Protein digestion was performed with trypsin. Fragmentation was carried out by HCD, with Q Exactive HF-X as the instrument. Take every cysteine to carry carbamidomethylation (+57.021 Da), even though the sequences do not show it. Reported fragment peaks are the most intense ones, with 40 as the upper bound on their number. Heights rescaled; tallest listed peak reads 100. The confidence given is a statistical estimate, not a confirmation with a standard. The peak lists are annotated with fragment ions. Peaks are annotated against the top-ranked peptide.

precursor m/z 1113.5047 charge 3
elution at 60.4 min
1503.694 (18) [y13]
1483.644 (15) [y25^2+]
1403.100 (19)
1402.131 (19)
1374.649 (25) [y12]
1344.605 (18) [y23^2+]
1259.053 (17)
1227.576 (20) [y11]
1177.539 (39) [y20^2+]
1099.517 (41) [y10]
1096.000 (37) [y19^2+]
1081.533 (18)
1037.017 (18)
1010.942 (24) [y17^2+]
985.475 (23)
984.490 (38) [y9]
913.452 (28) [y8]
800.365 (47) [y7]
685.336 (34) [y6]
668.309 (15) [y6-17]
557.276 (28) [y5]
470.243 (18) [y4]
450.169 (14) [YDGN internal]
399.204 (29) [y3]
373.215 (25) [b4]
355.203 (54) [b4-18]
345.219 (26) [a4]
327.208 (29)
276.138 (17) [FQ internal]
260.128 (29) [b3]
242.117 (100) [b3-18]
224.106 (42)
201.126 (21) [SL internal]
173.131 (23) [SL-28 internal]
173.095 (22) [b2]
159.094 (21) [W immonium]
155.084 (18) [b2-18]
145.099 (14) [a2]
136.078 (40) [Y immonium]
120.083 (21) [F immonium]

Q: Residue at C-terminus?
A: Lysine [K].

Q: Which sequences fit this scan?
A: ATSLYDGNYYGISDWEEFQDALDQSAHDK
Est. probability: 0.99
Alternatives: none close